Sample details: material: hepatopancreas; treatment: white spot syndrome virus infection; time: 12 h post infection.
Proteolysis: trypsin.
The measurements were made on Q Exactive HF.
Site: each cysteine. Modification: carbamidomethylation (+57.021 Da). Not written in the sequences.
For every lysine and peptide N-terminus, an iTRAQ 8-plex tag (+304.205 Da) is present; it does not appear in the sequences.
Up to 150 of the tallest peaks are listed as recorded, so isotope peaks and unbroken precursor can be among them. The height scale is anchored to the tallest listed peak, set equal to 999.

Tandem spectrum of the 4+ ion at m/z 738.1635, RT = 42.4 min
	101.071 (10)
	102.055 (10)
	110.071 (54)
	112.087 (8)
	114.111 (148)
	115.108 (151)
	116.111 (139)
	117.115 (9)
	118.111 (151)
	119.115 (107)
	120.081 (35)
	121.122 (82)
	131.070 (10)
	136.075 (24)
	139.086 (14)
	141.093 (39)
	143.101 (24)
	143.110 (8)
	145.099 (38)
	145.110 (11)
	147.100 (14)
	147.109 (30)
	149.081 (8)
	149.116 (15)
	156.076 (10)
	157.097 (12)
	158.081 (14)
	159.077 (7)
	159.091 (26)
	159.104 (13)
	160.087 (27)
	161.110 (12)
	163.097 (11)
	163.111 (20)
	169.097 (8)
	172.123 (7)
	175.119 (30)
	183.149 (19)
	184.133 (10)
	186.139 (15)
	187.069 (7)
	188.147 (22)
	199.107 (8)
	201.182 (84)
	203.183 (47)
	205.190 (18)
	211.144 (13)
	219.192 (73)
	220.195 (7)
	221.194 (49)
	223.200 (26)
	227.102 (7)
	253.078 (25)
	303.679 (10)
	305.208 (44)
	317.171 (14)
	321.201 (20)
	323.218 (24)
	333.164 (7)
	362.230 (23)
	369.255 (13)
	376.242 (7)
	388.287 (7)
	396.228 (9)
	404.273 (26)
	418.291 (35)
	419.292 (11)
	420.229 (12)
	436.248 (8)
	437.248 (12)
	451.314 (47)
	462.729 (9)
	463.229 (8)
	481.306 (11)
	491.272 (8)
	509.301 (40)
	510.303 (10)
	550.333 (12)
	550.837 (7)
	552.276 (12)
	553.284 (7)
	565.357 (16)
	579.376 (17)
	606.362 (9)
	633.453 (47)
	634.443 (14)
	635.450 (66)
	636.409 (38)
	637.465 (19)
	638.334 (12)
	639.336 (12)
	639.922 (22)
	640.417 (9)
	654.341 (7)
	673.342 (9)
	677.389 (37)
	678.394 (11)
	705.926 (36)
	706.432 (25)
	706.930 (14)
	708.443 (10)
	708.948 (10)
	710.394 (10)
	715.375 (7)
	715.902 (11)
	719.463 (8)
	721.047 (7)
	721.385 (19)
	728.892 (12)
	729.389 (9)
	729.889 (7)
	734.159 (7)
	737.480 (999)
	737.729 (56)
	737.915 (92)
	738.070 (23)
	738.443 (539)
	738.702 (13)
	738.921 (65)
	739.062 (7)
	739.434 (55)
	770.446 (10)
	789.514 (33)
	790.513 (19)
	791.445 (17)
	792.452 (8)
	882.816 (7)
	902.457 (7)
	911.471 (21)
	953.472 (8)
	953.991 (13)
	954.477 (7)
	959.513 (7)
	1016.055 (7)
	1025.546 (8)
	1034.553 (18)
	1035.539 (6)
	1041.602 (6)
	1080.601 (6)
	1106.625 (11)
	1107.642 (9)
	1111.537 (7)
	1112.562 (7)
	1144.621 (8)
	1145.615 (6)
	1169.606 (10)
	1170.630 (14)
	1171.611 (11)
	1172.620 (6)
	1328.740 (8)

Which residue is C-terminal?
Lysine [K].

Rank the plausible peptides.
GFPAIEDAENWHGKPLGAK (confidence 0.99)

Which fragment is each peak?
102.06 = immonium E, 110.07 = immonium H, 114.11 = reporter ion, 115.11 = reporter ion, 116.11 = reporter ion, 117.12 = reporter ion, 118.11 = reporter ion, 119.12 = reporter ion, 121.12 = reporter ion, 159.09 = immonium W, 362.23 = b_1, 451.31 = y_1, 481.31 = a_2, 509.30 = b_2, 510.30 = b_2 isotope, 579.38 = y_3, 606.36 = b_3, 639.92 = y_7^2+, 640.42 = y_7^2+ isotope, 677.39 = b_4, 678.39 = b_4 isotope, 708.44 = y_8^2+, 708.95 = y_8^2+ isotope, 721.05 = b_14^3+, 789.51 = y_5, 790.51 = y_5 isotope, 1016.06 = y_13^2+, 1034.55 = b_7, 1080.60 = y_14^2+

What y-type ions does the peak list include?
y1, y3, y5, y7, y8, y13 and y14.

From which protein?
transketolase (C7M84_021151, A0A423SA92), residues 250 to 268.

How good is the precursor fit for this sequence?
-0.9 ppm, based on a calculated m/z of 738.1642.

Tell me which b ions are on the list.
b1, b2, b3, b4, b7 and b14.